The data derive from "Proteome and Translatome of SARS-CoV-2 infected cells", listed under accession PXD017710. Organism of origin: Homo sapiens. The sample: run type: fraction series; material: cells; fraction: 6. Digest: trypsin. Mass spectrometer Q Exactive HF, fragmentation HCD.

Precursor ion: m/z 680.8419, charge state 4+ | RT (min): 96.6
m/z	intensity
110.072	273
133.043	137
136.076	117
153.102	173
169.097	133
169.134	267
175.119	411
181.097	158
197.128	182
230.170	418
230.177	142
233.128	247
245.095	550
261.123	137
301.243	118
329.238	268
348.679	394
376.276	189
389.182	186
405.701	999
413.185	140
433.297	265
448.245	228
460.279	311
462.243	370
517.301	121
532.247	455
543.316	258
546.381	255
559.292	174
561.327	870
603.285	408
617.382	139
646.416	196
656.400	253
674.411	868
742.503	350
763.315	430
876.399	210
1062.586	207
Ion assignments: y1 +R at 175.119; y5 at 532.247; y6 +A at 603.285; y7 +C[+57.0215] at 763.315; y8 +I at 876.399; b1 +[+229.1629]-V at 329.238; b2 +M at 460.279; b3 +T at 561.327; b4 +I at 674.411; b7 +PYQ at 1062.586; b3-18 at 543.316; b4-18 at 656.400; a1 at 301.243; a4 at 646.416; int PA at 169.097; int PV-28 at 169.134; int PV at 197.128; int PY-28 at 233.128; int PM[+15.9949] at 245.095; int PY at 261.123; int PYQ at 389.182; int PM[+15.9949]PA at 413.185; C(cam) immonium at 133.043; Y immonium at 136.076; cleaved tag at 230.170
Sequence: [+229.1629]-VMTIPYQPM[+15.9949]PASSPVIC[+57.0215]AGGQDR
Confidence: 90%
Mods: a TMT 6/10/11-plex tag on the N-terminus, oxidation on M9 and carbamidomethylation on C17 | Elemental formula: C114[13C]4H191N30[15N]O36S3 | Matched intensity: 65% | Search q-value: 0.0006 | Protein match: Poly(rC)-binding protein 1 (PCBP1, Q15365) | Organism: Homo sapiens | Residues the ladder does not order: P5-Q7, P8-V15, G19-D22